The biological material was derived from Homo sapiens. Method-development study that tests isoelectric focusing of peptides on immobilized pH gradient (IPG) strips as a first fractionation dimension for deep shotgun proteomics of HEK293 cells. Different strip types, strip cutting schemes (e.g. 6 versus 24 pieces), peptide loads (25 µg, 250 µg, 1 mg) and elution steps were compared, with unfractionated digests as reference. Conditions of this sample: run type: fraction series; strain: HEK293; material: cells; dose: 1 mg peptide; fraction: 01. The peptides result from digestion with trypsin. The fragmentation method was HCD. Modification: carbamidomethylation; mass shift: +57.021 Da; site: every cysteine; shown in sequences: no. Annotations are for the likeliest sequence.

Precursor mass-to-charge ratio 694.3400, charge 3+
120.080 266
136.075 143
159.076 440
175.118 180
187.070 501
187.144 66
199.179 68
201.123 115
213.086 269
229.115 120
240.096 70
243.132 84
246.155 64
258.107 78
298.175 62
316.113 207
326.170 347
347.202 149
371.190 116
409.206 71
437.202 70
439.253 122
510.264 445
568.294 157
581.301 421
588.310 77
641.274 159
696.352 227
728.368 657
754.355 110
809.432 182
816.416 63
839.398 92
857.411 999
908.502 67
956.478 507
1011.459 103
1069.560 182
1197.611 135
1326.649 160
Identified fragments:
* 120.080 = Imm-F
* 136.075 = Imm-Y
* 159.076 = a(2)
* 175.118 = y(1)
* 187.070 = b(2)
* 201.123 = int DI-CO
* 213.086 = int PD
* 229.115 = int DI
* 240.096 = int EQ-H2O
* 243.132 = int IE
* 246.155 = y(2)
* 258.107 = int EQ
* 316.113 = b(3)
* 326.170 = int PDI
* 347.202 = y(3)
* 371.190 = int IEQ
* 439.253 = int PDII
* 510.264 = y(4)
* 568.294 = int PDIIE
* 581.301 = y(5)
* 641.274 = b(6)
* 696.352 = int PDIIEQ
* 728.368 = y(6)
* 754.355 = b(7)
* 839.398 = y(7)-H2O
* 857.411 = y(7)
* 956.478 = y(8)
* 1011.459 = b(9)
* 1069.560 = y(9)
* 1197.611 = y(10)
Peptide: DAEPDIIEQLVEFAYTAR at M+1
P(correct): 0.90
Mods: none
Elemental formula: C93H142N22O32
Calculated mass: 2079.0161 Da
Cleavages seen: 14 of 17
From protein: Kelch-like protein 7 (KLHL7, Q8IXQ5)
Measured neutral mass: 2079.998 Da (M+1 peak)